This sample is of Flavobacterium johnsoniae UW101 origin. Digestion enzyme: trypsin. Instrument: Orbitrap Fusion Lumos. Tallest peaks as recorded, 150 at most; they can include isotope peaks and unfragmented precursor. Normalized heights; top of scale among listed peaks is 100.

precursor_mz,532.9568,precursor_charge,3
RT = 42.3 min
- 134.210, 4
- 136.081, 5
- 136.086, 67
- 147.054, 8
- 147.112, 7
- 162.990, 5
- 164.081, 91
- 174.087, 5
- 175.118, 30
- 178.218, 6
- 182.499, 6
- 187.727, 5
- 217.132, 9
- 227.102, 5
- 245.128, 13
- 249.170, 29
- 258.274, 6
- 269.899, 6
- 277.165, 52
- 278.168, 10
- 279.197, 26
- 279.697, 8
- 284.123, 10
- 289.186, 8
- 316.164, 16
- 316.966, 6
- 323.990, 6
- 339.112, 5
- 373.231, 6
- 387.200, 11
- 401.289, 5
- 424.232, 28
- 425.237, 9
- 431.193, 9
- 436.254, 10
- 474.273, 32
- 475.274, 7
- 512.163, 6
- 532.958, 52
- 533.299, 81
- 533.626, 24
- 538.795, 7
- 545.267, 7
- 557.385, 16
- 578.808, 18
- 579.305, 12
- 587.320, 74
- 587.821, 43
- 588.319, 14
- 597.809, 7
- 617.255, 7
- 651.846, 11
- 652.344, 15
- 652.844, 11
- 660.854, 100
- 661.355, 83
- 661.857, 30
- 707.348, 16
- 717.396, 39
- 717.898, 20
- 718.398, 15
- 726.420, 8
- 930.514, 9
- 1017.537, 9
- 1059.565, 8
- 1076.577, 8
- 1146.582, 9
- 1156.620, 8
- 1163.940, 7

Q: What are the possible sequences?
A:
* [Delta:H(2)C(2)]-HIFPEGFADLLRR (0.90)

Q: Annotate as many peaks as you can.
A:
- a1, 136.086
- b1, 164.081
- y1, 175.118
- FP-28 internal, 217.132
- PE internal, 227.102
- FP internal, 245.128
- a2, 249.170
- b2, 277.165
- b2 iso1, 278.168
- y4^2, 279.197
- y4^2 iso1, 279.697
- PEG internal, 284.123
- b3, 424.232
- b3 iso1, 425.237
- FPEG internal, 431.193
- y8^2, 474.273
- parent^3, 532.958
- y9^2, 538.795
- y4, 557.385
- y10-17^2, 578.808
- y10-17^2 iso1, 579.305
- y10^2, 587.320
- y10^2 iso1, 587.821
- y10^2 iso2, 588.319
- PEGFAD internal, 617.255
- y11-18^2, 651.846
- y11-17^2, 652.344
- y11-17^2 iso1, 652.844
- y11^2, 660.854
- y11^2 iso1, 661.355
- y11^2 iso2, 661.857
- b6, 707.348
- y12^2, 717.396
- y12^2 iso1, 717.898
- y12^2 iso2, 718.398
- y6-17, 726.420
- y8-17, 930.514
- y9, 1076.577

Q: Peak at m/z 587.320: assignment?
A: The peak at m/z 587.320 comes from y10^2, that is, the last 10 residues (PEGFADLLRR), charge 2+.

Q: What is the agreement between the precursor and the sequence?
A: By calculation the m/z is 532.9597, which means an error of -5.4 ppm.

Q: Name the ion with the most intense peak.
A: m/z 660.854 corresponds to y11^2, i.e. the last 11 residues (FPEGFADLLRR), charge 2+.